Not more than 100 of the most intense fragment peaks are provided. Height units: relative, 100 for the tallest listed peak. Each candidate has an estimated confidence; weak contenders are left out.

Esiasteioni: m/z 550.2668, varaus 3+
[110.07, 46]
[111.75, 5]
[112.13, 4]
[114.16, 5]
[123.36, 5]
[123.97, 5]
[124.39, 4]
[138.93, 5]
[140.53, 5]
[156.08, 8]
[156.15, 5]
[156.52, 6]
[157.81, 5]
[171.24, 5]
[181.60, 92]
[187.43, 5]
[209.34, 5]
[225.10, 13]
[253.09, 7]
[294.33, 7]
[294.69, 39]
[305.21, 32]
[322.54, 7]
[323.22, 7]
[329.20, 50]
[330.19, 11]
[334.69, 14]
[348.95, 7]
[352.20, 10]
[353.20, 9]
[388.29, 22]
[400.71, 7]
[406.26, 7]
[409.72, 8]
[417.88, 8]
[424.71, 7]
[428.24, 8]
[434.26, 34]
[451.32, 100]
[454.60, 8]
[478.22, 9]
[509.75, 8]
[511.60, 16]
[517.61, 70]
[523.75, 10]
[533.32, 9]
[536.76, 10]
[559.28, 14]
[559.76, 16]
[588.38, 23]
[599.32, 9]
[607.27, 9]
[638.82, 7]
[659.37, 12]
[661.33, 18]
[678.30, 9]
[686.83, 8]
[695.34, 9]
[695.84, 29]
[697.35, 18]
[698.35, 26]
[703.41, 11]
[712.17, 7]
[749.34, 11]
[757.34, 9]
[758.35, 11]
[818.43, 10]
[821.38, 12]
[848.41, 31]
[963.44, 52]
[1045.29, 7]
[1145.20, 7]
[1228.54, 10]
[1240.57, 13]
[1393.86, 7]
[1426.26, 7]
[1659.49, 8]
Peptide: [TMTpro]-EVS[Phospho]MDDHK[TMTpro]
How sure: 0.99
Mods: a TMTpro tag on the N-terminus, phosphorylation on S3 and a TMTpro tag on K8
Molecular formula: C54[13C]14H112N13[15N]4O25PS
Theoretical neutral mass: 1647.7825 Da
Mass error: -2.4 ppm
Intensity explained: 45%
Bond coverage: 6 of 7
Organism: Mus musculus
Observed mass: 1647.779 Da
Order not fixed by the main ion series: S3-M4
Peaks accounted for:
* 451.32 = y1
* 588.38 = y2
* 294.69 = y2^2
* 703.41 = y3
* 352.20 = y3^2
* 818.43 = y4
* 409.72 = y4^2
* 434.26 = b1
* 533.32 = b2
* 400.71 = y4-H2O^2
* 509.75 = y6-H3PO4^2
* 559.28 = y7-H3PO4^2
* 848.41 = b5-H3PO4
* 963.44 = b6-H3PO4
* 406.26 = a1
* 517.61 = prec-H3PO4^3
* 225.10 = internal DH-CO
* 253.09 = internal DH
* 110.07 = H immonium
* 305.21 = whole tag

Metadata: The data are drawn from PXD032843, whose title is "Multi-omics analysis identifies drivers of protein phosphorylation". Origin (species): Mus musculus. Sample details: strain: Collaborative Cross strains (mixed in multiplex); material: heart; treatment: fasted 6 hours; extract: Fe-NTA phosphopeptide enrichment; multiplexed samples: male and female mice of 58 Collaborative Cross strains plus pooled reference. Proteolytic enzyme: trypsin. Fragmentation | HCD.